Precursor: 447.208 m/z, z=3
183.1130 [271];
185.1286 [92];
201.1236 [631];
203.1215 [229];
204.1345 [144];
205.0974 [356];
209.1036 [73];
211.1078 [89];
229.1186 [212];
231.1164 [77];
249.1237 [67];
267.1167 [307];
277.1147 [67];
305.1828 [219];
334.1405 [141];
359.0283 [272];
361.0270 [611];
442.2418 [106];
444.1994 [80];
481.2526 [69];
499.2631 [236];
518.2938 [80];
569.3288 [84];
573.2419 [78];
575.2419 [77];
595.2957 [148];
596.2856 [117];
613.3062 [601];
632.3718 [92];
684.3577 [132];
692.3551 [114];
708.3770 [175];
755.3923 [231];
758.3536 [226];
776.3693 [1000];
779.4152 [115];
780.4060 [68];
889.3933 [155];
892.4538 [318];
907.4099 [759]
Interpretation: GFEVMYNGHTGK
ID confidence: 99%
Calculated monoisotopic mass: 1338.6027 Da
Matched intensity: 62%
Bonds covered: 9 of 11
Protein: DNA-directed RNA polymerase II subunit RPB2 (RPB2, P08518)
Precursor neutral mass: 1338.602 Da
Order not fixed by the main ion series: G1-F2, G11-K12
Ions assigned:
ion	m/z
y(7)	776.3693
y(8)	907.4099
internal-EV-CO	201.1236
y(6)	613.3062
b(2)	205.0974
y(5)	499.2631
internal-VM-CO	203.1215
y(7)-H2O	758.3536
y(3)	305.1828
internal-EV	229.1186
y(8)-H2O	889.3933
y(6)-H2O	595.2957
y(2)	204.1345
b(3)	334.1405
y(6)-NH3	596.2856
y(4)	442.2418
internal-EV-H2O	211.1078
internal-VM	231.1164
y(5)-H2O	481.2526

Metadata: The analysed material came from Saccharomyces cerevisiae. Sample conditions: material: affinity pull-down eluate. Digested with trypsin. Data acquired on Orbitrap Fusion Lumos. Where isotope peaks gave a fragment's charge, it was converted to its singly charged m/z.